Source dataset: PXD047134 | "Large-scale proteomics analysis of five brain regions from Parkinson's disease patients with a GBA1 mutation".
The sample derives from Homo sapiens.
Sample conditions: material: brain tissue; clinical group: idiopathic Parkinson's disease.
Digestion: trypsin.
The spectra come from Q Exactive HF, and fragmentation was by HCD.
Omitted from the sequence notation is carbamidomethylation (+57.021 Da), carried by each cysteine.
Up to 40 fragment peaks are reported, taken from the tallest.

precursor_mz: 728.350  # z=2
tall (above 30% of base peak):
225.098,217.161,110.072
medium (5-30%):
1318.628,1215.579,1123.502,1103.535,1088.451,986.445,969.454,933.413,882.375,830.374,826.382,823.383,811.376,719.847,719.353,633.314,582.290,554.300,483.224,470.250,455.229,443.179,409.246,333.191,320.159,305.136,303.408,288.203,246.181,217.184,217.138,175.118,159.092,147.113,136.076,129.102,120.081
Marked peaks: y(1) (147.113), y(2) (333.191), y(3) (470.250), y(4) (633.314), y(8) (1103.535), y(10) (1318.628), b(2) (225.098), b(7) (823.383), b(8) (986.445), b(9) (1123.502), y(1)-H2O (129.102), imm(H) (110.072), imm(Y) (136.076), imm(W) (159.092)
ID: HSQGINWYHWK
Confidence: confident
Mods: none
Matched intensity: 48%
Species: Homo sapiens
Observed mass: 1454.685 Da
Residues the ladder does not order: G4-W7